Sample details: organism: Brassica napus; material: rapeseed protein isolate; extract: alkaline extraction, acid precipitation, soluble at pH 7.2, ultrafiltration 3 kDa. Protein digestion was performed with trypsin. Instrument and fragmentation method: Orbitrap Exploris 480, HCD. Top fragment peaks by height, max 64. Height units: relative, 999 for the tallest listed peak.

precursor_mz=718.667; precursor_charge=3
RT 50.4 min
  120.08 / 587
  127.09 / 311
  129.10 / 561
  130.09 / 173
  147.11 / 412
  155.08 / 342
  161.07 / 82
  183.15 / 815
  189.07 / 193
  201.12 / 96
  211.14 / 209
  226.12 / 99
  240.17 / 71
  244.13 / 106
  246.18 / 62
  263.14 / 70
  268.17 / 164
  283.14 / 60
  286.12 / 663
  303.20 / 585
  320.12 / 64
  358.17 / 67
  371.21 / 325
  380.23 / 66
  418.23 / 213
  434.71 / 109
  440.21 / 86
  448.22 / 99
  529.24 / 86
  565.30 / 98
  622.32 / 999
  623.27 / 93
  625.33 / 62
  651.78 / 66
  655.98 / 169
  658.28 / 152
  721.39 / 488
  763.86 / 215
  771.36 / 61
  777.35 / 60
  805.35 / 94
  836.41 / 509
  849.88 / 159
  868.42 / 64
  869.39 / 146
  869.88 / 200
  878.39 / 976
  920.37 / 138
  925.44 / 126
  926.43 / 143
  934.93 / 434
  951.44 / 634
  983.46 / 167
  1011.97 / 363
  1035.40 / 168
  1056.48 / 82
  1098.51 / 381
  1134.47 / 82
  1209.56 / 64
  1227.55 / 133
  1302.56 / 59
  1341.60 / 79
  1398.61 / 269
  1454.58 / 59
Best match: MGPLGGDKGNEFDDVGFDGVK
Estimated probability: 99%
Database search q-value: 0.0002
Observed mass: 2152.979 Da
Annotated peaks: 120.08 immonium F | 127.09 internal GP-CO | 129.10 y1-H2O | 130.09 y1-NH3 | 147.11 y1 | 155.08 internal GP | 161.07 a2 | 183.15 internal PL-CO | 189.07 b2 | 211.14 internal PL | 244.13 internal DK | 246.18 y2 | 268.17 internal GPL | 286.12 b3 | 303.20 y3 | 320.12 internal GFD | 358.17 internal GGDK | 418.23 y4 | 440.21 internal PLGGD | 565.30 y5 | 622.32 y6 | 655.98 y19³⁺ | 721.39 y7 | 763.86 y14²⁺ | 836.41 y8 | 849.88 y16²⁺ | 869.39 y17-H2O²⁺ | 869.88 y17-NH3²⁺ | 878.39 y17²⁺ | 926.43 y18-NH3²⁺ | 934.93 y18²⁺ | 951.44 y9 | 983.46 y19²⁺ | 1011.97 y20²⁺ | 1056.48 b11 | 1098.51 y10 | 1227.55 y11 | 1341.60 y12 | 1398.61 y13